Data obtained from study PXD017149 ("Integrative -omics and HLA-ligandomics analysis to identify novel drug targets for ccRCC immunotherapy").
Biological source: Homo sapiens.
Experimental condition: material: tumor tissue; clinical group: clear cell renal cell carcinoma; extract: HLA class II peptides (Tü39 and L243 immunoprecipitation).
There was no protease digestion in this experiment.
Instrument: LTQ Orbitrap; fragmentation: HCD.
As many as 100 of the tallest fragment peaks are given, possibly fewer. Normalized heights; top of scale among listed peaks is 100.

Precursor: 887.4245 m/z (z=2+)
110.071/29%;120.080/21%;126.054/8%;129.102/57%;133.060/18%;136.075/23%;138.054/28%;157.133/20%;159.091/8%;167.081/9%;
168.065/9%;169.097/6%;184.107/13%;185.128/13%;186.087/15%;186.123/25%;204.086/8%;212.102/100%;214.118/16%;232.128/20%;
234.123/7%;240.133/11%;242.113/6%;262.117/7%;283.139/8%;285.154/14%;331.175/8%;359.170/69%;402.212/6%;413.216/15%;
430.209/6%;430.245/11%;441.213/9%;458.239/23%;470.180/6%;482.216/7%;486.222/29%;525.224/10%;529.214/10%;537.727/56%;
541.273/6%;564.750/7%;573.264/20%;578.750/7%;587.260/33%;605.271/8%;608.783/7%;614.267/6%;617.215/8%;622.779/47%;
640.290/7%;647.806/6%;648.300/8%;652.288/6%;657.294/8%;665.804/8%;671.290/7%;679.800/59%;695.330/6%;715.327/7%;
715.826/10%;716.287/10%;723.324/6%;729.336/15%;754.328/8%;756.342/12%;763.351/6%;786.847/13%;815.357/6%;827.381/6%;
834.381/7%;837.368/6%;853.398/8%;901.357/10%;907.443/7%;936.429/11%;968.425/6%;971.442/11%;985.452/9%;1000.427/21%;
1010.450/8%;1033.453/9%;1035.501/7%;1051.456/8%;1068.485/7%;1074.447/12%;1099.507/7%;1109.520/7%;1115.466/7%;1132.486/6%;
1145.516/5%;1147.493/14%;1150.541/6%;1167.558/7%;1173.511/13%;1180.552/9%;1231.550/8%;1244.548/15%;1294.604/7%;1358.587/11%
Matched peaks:
imm H 110.071
imm F 120.080
y1 133.060
a2 157.133
b2 185.128
y2-H2O 214.118
y2 232.128
y7 756.342
b15-NH3^2 763.351
y15-NH3^2 786.847
y8 827.381
y10-NH3 968.425
y10 985.452
y11-CH4SO 1068.485
y11-NH3 1115.466
y11 1132.486
y12-CH4SO 1167.558
y12 1231.550
Assignment: IAPNFVM[Oxidation]SAAHCVANVN
Estimated confidence: high, 90%
Mods: oxidation on M7 | Precursor error: +0.4 ppm | Explained intensity: 16% | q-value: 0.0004 | Species: Homo sapiens | Measured neutral mass: 1772.834 Da | Residues whose order the peaks leave open: I1-A2, P3-F5, S8-A9, H11-N15